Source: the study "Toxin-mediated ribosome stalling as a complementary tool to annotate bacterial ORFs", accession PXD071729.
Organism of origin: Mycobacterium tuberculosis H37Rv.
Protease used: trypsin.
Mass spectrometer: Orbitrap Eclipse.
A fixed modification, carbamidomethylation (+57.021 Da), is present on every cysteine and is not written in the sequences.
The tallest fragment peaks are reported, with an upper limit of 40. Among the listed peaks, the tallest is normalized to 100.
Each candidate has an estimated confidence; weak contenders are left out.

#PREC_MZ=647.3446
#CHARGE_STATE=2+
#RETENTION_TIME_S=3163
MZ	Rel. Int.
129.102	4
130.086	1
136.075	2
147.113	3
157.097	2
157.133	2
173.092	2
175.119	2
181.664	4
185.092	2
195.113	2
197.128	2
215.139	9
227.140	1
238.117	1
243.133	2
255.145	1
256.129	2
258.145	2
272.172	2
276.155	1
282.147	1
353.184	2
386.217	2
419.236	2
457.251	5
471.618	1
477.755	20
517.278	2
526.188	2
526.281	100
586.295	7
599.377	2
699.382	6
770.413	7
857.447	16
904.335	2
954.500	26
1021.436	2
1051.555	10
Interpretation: EIPPSAIEANPR, 99%
Modified residues: none
Chemical formula: C56H92N16O19
Calculated monoisotopic mass: 1292.6725 Da
Mass error: +1.7 ppm
Intensity explained: 87%
Bonds covered: 10 of 11
Protein match: Probable chromosome-partitioning protein ParB (parB, P9WIJ9)
Residues: 62-73
Taxon: Mycobacterium tuberculosis
Precursor neutral mass: 1292.675 Da
Stretches of unproven order: E1-I2
Explained peaks: internal PS-28 (157.10), y1 (175.12), internal PS (185.09), internal PP (195.11), a2 (215.14), internal PSA-18 (238.12), b2 (243.13), y2-17 (255.15), internal PSA (256.13), y2 (272.17), internal PPS (282.15), internal PPSA (353.18), y3 (386.22), y4 (457.25), y9^2 (477.76), y10-18^2 (517.28), y10^2 (526.28), y5 (586.30), y6 (699.38), y7 (770.41), y8 (857.45), y9 (954.50), y10 (1051.56)